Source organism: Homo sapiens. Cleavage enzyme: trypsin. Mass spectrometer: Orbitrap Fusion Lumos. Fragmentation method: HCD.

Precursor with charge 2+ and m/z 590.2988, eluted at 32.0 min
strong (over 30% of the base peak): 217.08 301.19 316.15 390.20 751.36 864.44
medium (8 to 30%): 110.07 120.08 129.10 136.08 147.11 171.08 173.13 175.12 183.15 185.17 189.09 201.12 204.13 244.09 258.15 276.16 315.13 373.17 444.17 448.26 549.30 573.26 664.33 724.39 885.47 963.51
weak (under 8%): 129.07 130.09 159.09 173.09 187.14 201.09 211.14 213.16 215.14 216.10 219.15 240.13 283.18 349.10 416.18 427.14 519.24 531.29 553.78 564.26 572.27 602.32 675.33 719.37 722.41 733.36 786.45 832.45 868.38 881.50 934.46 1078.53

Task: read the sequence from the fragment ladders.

For precursor m/z 590.2988 and charge 2+: neutral mass 1178.583 Da.

Reading the y ions from the C-terminus, with water plus a proton (19.018) as the start:
y1 147.11: +128.09 = K
y2 204.13: +57.02 = G
y3 301.19: +97.06 = P
y4 448.26: +147.07 = F
y5 549.30: +101.04 = T
y6 664.33: +115.03 = D
y7 751.36: +87.03 = S
y8 864.44: +113.08 = L/I
y9 963.51: +99.07 = V
Beyond the last y ion, up to the whole peptide (MH+): 216.08 = possibly D + T, or E + S

b series (read from the N-terminus; start 1.007, a proton):
b2 217.08: +216.07 = possibly D + T, or E + S
b3 316.15: +99.07 = V

The steps fix (216.07 Da)VLSDTFPGK, where a mass stands for residues that they leave open. L is written for L/I.

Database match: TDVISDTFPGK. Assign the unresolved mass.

TD accounts for the 216.07 gap (calc. 216.075).
Its calculated mass is 1178.582 Da, and the precursor gives 1178.583.

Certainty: high, 99%
Interpreted peaks: F immonium 120.08; y1-H2O 129.10; y1-NH3 130.09; y1 147.11; int. IS-CO 173.13; int. VI-CO 185.17; a2 189.09; int. IS 201.12; y2 204.13; int. VI 213.16; b2 217.08; y3-H2O 283.18; y3 301.19; b3 316.15; y4 448.26; y5-H2O 531.29; y5 549.30; y6 664.33; y7-H2O 733.36; y7 751.36; y8 864.44; y9 963.51